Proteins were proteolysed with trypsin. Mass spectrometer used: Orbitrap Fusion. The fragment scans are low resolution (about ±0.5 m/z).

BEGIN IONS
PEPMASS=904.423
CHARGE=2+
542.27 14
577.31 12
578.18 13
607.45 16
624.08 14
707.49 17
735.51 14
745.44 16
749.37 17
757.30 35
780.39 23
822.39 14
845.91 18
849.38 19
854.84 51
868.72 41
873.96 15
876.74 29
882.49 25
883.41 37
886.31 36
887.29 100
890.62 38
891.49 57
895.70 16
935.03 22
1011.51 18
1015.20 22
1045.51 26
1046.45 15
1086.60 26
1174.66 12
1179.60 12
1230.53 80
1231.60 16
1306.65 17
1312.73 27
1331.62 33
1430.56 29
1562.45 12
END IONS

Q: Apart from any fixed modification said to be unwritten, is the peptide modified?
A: Nope.

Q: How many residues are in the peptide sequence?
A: Length: 15 residues.

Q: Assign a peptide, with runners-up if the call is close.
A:
1. LYTVTGQYFQEDESK - 0.99

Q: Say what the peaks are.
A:
y6 or a7 735.51
b7-H2O 745.44
y7 882.49
precursor-H2O^2+ 895.70
y8 1045.51
y8 iso1 1046.45
y10 1230.53
y10 iso1 1231.60
b11-H2O 1312.73
y11 1331.62
y12 1430.56

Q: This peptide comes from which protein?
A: PsbP C-terminal domain-containing protein (KP509_16G011400, A0A8T2T0U6), residues 237 to 251.

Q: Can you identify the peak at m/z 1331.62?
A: The peak at m/z 1331.62 is y11: the last 11 residues (TGQYFQEDESK), charge 1+.

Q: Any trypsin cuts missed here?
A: No, none.